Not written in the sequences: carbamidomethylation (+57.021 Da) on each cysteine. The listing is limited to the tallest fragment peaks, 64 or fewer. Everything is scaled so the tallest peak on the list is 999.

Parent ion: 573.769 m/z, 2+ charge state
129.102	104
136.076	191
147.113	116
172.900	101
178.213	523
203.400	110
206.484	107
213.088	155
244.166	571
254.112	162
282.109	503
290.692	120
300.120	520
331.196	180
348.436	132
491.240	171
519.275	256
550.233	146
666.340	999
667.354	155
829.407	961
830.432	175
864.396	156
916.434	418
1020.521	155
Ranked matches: {"(ac)-STSYFSTSPK": "confident"}
Calculated mass: 1145.5241 Da
Share of listed intensity explained: 62%
Bonds covered: 7 of 9
Protein match: RNA exonuclease 5 (LOC113495914, A0A7E5VR12)
Location: 2-11
Precursor neutral mass: 1145.523 Da
What each peak is:
- y1-H2O, 129.102
- imm Y, 136.076
- y1, 147.113
- b2-H2O, 213.088
- y2, 244.166
- b3-H2O, 300.120
- y3, 331.196
- y5, 519.275
- y6, 666.340
- y7, 829.407
- y8, 916.434

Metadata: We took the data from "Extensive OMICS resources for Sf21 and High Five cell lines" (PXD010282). The study's record names Spodoptera frugiperda and Trichoplusia ni. Sample details: strain: High Five; material: cells; extract: tryptic peptides, high pH reversed-phase prefractionated; method: MaxQuant Andromeda peak list, HCD FTMS. Enzyme: trypsin. Charge deconvolution was applied to those fragments whose charge was readable.